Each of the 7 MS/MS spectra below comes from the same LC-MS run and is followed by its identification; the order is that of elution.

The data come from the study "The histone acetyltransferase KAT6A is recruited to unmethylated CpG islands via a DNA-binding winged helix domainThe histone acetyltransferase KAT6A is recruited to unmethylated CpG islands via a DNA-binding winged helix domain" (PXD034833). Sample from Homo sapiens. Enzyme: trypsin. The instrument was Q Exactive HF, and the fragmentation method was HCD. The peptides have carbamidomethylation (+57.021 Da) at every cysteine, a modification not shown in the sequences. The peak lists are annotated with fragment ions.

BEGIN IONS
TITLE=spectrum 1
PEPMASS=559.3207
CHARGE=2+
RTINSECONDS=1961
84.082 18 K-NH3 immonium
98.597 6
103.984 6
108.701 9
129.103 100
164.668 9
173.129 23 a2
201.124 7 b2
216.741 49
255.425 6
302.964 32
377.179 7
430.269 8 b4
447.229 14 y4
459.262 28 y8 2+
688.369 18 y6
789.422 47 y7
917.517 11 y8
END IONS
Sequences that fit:
  SLKTQLSQGR | probable, 90%
Calculated mass: 1116.6251 Da
Protein's organism: Homo sapiens
Neutral mass: 1116.627 Da

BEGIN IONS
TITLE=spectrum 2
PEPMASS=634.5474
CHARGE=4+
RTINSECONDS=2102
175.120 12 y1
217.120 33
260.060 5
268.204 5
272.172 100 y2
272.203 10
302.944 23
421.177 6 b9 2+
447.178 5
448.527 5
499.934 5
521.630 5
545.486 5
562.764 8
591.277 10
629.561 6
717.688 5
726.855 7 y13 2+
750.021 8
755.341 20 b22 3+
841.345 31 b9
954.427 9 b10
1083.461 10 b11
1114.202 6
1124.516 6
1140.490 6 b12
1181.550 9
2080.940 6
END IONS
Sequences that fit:
  DGGGRGPDELEGPDSKLHHGHDPR | probable, 90%
Calculated mass: 2534.1647 Da
Protein's organism: Homo sapiens
Neutral mass: 2534.160 Da

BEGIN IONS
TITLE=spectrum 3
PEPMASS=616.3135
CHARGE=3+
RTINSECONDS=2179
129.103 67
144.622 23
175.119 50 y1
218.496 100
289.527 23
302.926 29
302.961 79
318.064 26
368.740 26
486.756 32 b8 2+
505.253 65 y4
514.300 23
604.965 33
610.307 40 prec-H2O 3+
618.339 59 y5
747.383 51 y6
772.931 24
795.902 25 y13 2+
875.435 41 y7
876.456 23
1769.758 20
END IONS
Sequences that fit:
  QKAKEMQQQELAQMR | probable, 90%
Calculated mass: 1845.9189 Da
Protein's organism: Homo sapiens
Neutral mass: 1845.919 Da

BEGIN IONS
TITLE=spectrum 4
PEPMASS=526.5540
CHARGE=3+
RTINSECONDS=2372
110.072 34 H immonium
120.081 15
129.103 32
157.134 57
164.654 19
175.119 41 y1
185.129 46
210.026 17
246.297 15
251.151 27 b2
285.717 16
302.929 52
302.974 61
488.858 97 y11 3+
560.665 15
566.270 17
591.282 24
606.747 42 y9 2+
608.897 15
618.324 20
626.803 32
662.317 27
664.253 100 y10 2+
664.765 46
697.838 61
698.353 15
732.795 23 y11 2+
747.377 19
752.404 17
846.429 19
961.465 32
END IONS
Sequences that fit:
  LHDMEMERDMDR | probable, 90%
Calculated mass: 1576.6432 Da
Protein's organism: Homo sapiens
Neutral mass: 1576.640 Da

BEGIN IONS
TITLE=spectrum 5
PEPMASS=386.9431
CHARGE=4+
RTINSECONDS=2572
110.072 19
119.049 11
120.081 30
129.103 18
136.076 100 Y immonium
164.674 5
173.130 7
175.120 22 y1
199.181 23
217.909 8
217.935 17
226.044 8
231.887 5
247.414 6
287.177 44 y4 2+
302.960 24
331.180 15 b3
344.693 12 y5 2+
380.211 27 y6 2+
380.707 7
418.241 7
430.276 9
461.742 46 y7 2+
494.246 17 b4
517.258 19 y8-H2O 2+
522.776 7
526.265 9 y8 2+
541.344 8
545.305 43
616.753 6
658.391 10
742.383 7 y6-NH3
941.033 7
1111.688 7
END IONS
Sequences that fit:
  KMAYEYADERLR | secure, 99%
Calculated mass: 1543.7453 Da
Protein's organism: Homo sapiens
Neutral mass: 1543.743 Da

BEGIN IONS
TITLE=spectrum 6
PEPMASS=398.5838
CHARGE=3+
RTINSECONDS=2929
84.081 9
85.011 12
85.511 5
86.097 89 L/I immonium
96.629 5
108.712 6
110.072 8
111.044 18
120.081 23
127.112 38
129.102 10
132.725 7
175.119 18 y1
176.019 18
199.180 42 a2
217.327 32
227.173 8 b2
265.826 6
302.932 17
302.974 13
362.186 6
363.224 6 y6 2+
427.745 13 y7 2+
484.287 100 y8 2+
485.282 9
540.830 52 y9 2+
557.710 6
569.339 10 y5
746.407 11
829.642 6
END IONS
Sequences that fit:
  LLLERPSPIR | secure, 99%
Calculated mass: 1192.7292 Da
Protein's organism: Homo sapiens
Neutral mass: 1192.730 Da

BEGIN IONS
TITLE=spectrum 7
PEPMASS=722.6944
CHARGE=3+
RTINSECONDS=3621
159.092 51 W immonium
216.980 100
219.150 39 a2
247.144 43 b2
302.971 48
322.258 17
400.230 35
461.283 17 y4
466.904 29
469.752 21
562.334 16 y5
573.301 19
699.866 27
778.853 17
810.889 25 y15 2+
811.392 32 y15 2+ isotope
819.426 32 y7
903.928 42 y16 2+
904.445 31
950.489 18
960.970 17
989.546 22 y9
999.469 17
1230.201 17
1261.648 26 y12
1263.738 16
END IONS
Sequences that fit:
  VFIWNNMGSQGIQETGKTR | probable, 90%
Calculated mass: 2165.0688 Da
Protein's organism: Homo sapiens
Neutral mass: 2165.061 Da